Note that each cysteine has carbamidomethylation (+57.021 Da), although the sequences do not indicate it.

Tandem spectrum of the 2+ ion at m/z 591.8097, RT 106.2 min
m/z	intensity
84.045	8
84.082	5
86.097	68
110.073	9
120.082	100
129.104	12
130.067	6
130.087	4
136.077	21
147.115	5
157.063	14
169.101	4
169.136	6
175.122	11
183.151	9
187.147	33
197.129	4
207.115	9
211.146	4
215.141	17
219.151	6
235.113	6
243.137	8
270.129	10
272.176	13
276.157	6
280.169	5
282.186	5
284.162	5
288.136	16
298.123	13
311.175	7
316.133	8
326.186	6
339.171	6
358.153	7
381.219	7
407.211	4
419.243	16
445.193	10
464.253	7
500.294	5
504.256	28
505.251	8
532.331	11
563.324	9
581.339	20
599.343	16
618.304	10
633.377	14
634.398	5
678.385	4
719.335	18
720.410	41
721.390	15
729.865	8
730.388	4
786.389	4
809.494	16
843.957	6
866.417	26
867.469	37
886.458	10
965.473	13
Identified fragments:
| m/z | ion |
|---|---|
| 175.122 | y1 +R |
| 272.176 | y2 +P |
| 419.243 | y3 +F |
| 532.331 | y4 +L |
| 633.377 | y5 +T |
| 720.410 | y6 +S |
| 867.469 | y7 +F |
| 316.133 | b2 +EW |
| 298.123 | b2-18 |
| 445.193 | b3-18 |
| 288.136 | a2 |
| 187.147 | internal TL-28 |
| 197.129 | internal TL-18 |
| 207.115 | internal FS-28 |
| 215.141 | internal TL |
| 235.113 | internal FS |
| 84.045 | imm(E-18) |
| 86.097 | imm(L/I) |
| 120.082 | imm(F) |
Peptide: EWFSTLFPR
ID confidence: 99%
Could also be: none
Mods: none | Chemical formula: C58H79N13O14 | Calculated monoisotopic mass: 1181.5869 Da | Error: +15.1 ppm | Intensity explained: 51% | Bond coverage: 7 of 8 | Protein match: Pre-mRNA-splicing factor 38B (PRPF38B, Q5VTL8) | Residues: 212-220 | Protein's organism: Homo sapiens

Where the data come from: Origin (species): Homo sapiens. Sample conditions: strain: HK-2; material: cells. Digested with trypsin. The fragmentation method was HCD, and the measurements were made on Q Exactive.